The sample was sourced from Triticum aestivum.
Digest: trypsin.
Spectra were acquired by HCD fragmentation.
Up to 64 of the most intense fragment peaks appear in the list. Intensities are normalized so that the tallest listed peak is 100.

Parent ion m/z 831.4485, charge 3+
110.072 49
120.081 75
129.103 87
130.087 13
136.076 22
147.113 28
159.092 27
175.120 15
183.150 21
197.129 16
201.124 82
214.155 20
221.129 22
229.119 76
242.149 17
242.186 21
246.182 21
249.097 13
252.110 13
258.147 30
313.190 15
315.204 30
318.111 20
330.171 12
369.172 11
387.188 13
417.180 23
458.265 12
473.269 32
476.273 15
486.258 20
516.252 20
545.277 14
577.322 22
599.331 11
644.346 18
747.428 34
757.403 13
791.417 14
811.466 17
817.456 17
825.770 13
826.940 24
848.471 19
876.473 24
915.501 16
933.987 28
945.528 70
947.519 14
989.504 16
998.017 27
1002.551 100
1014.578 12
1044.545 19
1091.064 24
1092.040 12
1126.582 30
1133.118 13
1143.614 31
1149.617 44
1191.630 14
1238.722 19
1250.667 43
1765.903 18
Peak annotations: y1 (147.113) | y2 (246.182) | y4 (476.273) | y5 (577.322) | y7 (747.428) | y8 (848.471) | y9 (945.528) | y9 2+ (473.269) | y10 (1002.551) | y11 (1149.617) | y12 (1250.667) | y16 2+ (826.940) | y17 (1765.903) | b2 (229.119) | b3 (330.171) | b4 (387.188) | b5 (486.258) | b10 (1044.545) | b11 (1143.614) | y1-H2O (129.103) | y1-NH3 (130.087) | y4-H2O (458.265) | b11-NH3 (1126.582) | a2 (201.124) | parent-NH3 3+ (825.770) | internal-KP[Oxidation]-CO (214.155) | internal-KP[Oxidation] (242.149) | internal-IK (242.186) | internal-TGV (258.147) | internal-P[Oxidation]GM[Oxidation] (318.111) | internal-P[Oxidation]GM[Oxidation]V (417.180) | internal-P[Oxidation]GM[Oxidation]VV (516.252) | imm. F (120.081)
Suggested sequence: VETGVIKP[Oxidation]GM[Oxidation]VVTFGPTGLTTEVK
Assignment confidence: low, 45%
Runners-up: VETGVLKP[Oxidation]GM[Oxidation]VVTFGPTGLTTEVK (low, 45%)
Measured neutral mass: 2491.324 Da